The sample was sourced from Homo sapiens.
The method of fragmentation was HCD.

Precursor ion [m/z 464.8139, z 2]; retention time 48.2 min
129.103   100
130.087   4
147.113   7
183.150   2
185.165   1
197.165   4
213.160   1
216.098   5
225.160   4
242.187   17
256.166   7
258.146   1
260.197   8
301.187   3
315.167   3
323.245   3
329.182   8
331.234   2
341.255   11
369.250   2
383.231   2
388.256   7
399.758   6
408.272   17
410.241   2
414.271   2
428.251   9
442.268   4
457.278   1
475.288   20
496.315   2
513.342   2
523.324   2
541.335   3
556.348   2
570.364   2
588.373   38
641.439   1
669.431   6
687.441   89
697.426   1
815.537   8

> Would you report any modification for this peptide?
No, none.

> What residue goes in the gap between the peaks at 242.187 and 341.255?
The peaks are 99.068 apart, matching valine (V) with residue mass 99.068.

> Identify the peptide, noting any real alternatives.
1) LKVLSGALK | firm, 99%

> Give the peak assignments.
m/z 147.11: y1
m/z 260.20: y2
m/z 331.23: y3
m/z 388.26: y4
m/z 475.29: y5
m/z 588.37: y6
m/z 687.44: y7
m/z 815.54: y8
m/z 408.27: y8++
m/z 242.19: b2
m/z 341.26: b3
m/z 669.43: b7
m/z 129.10: y1-H2O
m/z 130.09: y1-NH3
m/z 457.28: y5-H2O
m/z 570.36: y6-H2O
m/z 399.76: y8-NH3++
m/z 225.16: b2-NH3
m/z 323.25: b3-H2O
m/z 641.44: a7
m/z 185.17: internal-VL-CO
m/z 213.16: internal-VL
m/z 216.10: internal-SGA
m/z 258.15: internal-LSG
m/z 329.18: internal-LSGA